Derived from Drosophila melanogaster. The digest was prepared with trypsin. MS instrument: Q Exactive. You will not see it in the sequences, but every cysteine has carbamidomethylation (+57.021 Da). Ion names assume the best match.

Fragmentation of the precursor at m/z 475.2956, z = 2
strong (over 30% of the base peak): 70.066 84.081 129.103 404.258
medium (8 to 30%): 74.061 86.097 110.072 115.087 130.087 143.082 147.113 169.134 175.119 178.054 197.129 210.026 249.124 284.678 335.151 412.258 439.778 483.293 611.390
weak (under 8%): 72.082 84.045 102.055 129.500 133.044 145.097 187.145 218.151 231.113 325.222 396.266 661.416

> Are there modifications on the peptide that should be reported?
No, nothing to report.

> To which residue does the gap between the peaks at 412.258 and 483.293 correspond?
The difference is 71.035, which corresponds to alanine (A), residue mass 71.037.

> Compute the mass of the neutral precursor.
948.577 Da = 2 × (m/z − 1.00728).

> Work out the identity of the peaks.
70.066 [imm P], 72.082 [imm V], 84.081 [imm K-17], 115.087 [a2], 129.103 [y1-18], 130.087 [y1-17], 143.082 [b2], 147.113 [y1], 169.134 [int PV-28], 197.129 [int PV], 218.151 [y2], 325.222 [int PVK], 404.258 [y8^2+], 412.258 [y4], 439.778 [y9^2+], 483.293 [y5], 611.390 [y6]

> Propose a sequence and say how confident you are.
AAPVKAPPAK
Reliability: high
Lower-ranked matches: -

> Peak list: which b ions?
b2.